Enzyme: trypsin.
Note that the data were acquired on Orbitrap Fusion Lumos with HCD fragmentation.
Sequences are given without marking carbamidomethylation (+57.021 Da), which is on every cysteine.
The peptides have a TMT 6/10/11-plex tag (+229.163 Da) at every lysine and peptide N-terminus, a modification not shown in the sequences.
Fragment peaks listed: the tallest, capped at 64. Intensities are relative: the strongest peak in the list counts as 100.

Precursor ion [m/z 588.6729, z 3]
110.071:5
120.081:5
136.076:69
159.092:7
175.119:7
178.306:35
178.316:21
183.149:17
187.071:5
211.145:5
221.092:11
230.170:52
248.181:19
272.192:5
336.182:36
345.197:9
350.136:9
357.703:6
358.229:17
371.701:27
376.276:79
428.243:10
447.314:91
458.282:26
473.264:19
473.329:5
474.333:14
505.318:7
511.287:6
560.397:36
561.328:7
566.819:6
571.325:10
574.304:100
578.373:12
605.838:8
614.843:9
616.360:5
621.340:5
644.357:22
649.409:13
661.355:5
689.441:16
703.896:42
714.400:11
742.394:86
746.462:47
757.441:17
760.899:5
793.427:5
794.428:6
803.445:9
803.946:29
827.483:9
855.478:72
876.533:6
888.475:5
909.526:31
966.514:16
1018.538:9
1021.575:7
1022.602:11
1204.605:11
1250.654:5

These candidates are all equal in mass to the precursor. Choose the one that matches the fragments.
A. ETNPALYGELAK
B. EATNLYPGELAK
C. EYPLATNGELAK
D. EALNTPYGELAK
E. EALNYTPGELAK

A
The b and y ions that match come to 12 for A, 7 for B, 8 for C, 9 for D and 7 for E.

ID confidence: 0.99
Marked peaks: b3+ 574.30 | y2+ 447.31 | b5+ 742.39 | y1+ 376.28 | b6+ 855.48 | imm. Y 136.08 | cleaved tag 230.17 | y5+ 746.46 | y3+ 560.40 | y6+ 909.53 | y10-NH3++ 644.36 | y4+ 689.44 | internal YG 221.09 | y7+ 1022.60 | b9+ 1204.61 | a5+ 714.40 | internal YGE 350.14 | a6+ 827.48 | b7+ 1018.54 | internal GE 187.07 | y3-NH3++ 272.19